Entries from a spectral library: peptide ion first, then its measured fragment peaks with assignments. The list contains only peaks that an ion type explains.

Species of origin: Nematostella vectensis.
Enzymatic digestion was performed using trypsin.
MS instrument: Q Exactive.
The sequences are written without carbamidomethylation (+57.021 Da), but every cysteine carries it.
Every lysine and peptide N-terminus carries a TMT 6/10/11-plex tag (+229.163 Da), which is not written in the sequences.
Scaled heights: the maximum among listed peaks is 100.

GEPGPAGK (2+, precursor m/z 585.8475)
    m/z 155.081 (4) <internal PG>
    m/z 226.117 (1) <internal GPA>
    m/z 230.169 (49) <whole tag>
    m/z 252.133 (1) <internal PGP>
    m/z 259.196 (4) <a1>
    m/z 287.190 (19) <b1>
    m/z 301.196 (6) <y4(2+)>
    m/z 323.170 (2) <internal PGPA>
    m/z 329.706 (3) <y5(2+)>
    m/z 376.274 (10) <y1>
    m/z 378.233 (7) <y6(2+)>
    m/z 380.190 (1) <internal PGPAG>
    m/z 388.238 (42) <a2>
    m/z 416.233 (88) <b2>
    m/z 433.295 (20) <y2>
    m/z 504.332 (5) <y3>
    m/z 513.286 (5) <b3>
    m/z 542.312 (2) <a4>
    m/z 570.306 (10) <b4>
    m/z 576.841 (8) <precursor-H2O(2+)>
    m/z 601.384 (22) <y4>
    m/z 658.406 (17) <y5>
    m/z 710.400 (5) <a6>
    m/z 738.395 (6) <b6>
    m/z 755.458 (100) <y6>
    m/z 795.416 (4) <b7>
    m/z 866.491 (4) <y7-H2O>
    m/z 884.500 (3) <y7>
Confidence in the match: high, 99%

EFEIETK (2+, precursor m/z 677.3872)
    m/z 102.055 (6) <E immonium>
    m/z 120.081 (14) <F immonium>
    m/z 230.169 (100) <whole tag>
    m/z 277.118 (5) <internal FE>
    m/z 331.216 (24) <a1>
    m/z 359.211 (49) <b1>
    m/z 376.274 (41) <y1>
    m/z 477.321 (38) <y2>
    m/z 478.285 (8) <a2>
    m/z 506.279 (15) <b2>
    m/z 588.352 (3) <y3-H2O>
    m/z 606.364 (31) <y3>
    m/z 607.327 (8) <a3>
    m/z 635.321 (51) <b3>
    m/z 668.380 (13) <precursor-H2O(2+)>
    m/z 719.448 (20) <y4>
    m/z 720.410 (3) <a4>
    m/z 748.404 (26) <b4>
    m/z 830.478 (4) <y5-H2O>
    m/z 848.488 (12) <y5>
    m/z 849.447 (7) <a5>
    m/z 877.446 (30) <b5>
    m/z 960.480 (4) <b6-H2O>
    m/z 978.493 (8) <b6>
    m/z 995.557 (27) <y6>
Confidence in the match: high, 99%

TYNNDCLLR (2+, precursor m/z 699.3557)
    m/z 112.087 (11) <R-NH3 immonium>
    m/z 133.042 (17) <C(cam) immonium>
    m/z 136.075 (12) <Y immonium>
    m/z 158.092 (16) <y1-NH3>
    m/z 175.118 (100) <y1>
    m/z 230.169 (89) <whole tag>
    m/z 246.126 (5) <internal CL-CO>
    m/z 271.175 (14) <y2-NH3>
    m/z 274.121 (7) <internal CL>
    m/z 303.221 (12) <a1>
    m/z 331.216 (25) <b1>
    m/z 466.284 (6) <a2>
    m/z 494.280 (12) <b2>
    m/z 544.289 (5) <y4-NH3>
    m/z 561.315 (70) <y4>
    m/z 608.321 (14) <b3>
    m/z 676.343 (6) <y5>
    m/z 722.361 (11) <b4>
    m/z 790.387 (7) <y6>
    m/z 837.391 (61) <b5>
    m/z 904.426 (11) <y7>
    m/z 969.420 (11) <a6>
    m/z 997.421 (36) <b6>
    m/z 1067.490 (23) <y8>
    m/z 1082.510 (8) <a7>
    m/z 1110.505 (18) <b7>
Confidence in the match: high, 99%

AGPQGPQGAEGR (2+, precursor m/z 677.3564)
    m/z 101.071 (8) <Q immonium>
    m/z 112.087 (13) <R-NH3 immonium>
    m/z 158.092 (22) <y1-NH3>
    m/z 175.118 (32) <y1>
    m/z 215.113 (14) <y2-NH3>
    m/z 226.117 (13) <internal PQ>
    m/z 230.169 (100) <whole tag>
    m/z 232.139 (80) <y2>
    m/z 273.211 (41) <a1>
    m/z 283.139 (15) <internal GPQ>
    m/z 301.206 (68) <b1>
    m/z 330.232 (8) <a2>
    m/z 340.160 (4) <internal GPQG>
    m/z 344.154 (5) <y3-NH3>
    m/z 358.227 (42) <b2>
    m/z 361.181 (6) <y3>
    m/z 432.218 (5) <y4>
    m/z 472.213 (5) <y5-NH3>
    m/z 489.240 (13) <y5>
    m/z 540.240 (4) <internal PQGAEG>
    m/z 555.343 (16) <a4>
    m/z 583.337 (43) <b4>
    m/z 623.331 (5) <b5-NH3>
    m/z 640.359 (47) <b5>
    m/z 714.349 (20) <y7>
    m/z 754.345 (7) <y8-NH3>
    m/z 771.371 (34) <y8>
    m/z 837.474 (8) <a7>
    m/z 865.468 (17) <b7>
    m/z 882.407 (5) <y9-NH3>
    m/z 899.429 (6) <y9>
    m/z 922.490 (13) <b8>
    m/z 965.532 (8) <a9>
    m/z 993.530 (18) <b9>
    m/z 996.481 (35) <y10>
    m/z 1053.503 (72) <y11>
    m/z 1094.577 (6) <a10>
    m/z 1122.569 (28) <b10>
Confidence in the match: high, 99%

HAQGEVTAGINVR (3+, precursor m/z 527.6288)
    m/z 101.071 (16) <Q immonium>
    m/z 102.055 (14) <E immonium>
    m/z 112.087 (2) <R-NH3 immonium>
    m/z 145.097 (14) <internal TA-CO>
    m/z 158.092 (4) <y1-NH3>
    m/z 173.091 (7) <internal TA>
    m/z 173.128 (4) <internal VT-CO>
    m/z 175.118 (22) <y1>
    m/z 186.086 (2) <internal QG>
    m/z 186.123 (7) <internal NV-CO>
    m/z 187.071 (11) <internal GE>
    m/z 200.102 (3) <internal AQ>
    m/z 201.123 (7) <internal VT>
    m/z 214.118 (7) <internal NV>
    m/z 230.113 (5) <internal TAG>
    m/z 230.169 (14) <whole tag>
    m/z 257.160 (5) <y2-NH3>
    m/z 274.186 (4) <y2>
    m/z 315.129 (2) <internal QGE>
    m/z 339.233 (10) <a1>
    m/z 367.228 (43) <b1>
    m/z 371.202 (10) <y3-NH3>
    m/z 388.229 (11) <y3>
    m/z 410.270 (5) <a2>
    m/z 438.264 (41) <b2>
    m/z 501.312 (7) <y4>
    m/z 538.328 (25) <a3>
    m/z 541.307 (2) <y5-NH3>
    m/z 558.333 (58) <y5>
    m/z 566.323 (60) <b3>
    m/z 606.317 (7) <b4-NH3>
    m/z 623.344 (74) <b4>
    m/z 629.370 (52) <y6>
    m/z 712.409 (2) <y7-H2O>
    m/z 713.391 (2) <y7-NH3>
    m/z 724.391 (46) <a5>
    m/z 730.418 (67) <y7>
    m/z 735.359 (21) <b5-NH3>
    m/z 752.386 (100) <b5>
    m/z 823.462 (5) <a6>
    m/z 829.485 (19) <y8>
    m/z 851.453 (9) <b6>
    m/z 934.491 (9) <b7-H2O>
    m/z 952.501 (2) <b7>
    m/z 958.529 (2) <y9>
    m/z 997.538 (2) <y10-H2O>
    m/z 1015.549 (8) <y10>
Confidence in the match: high, 99%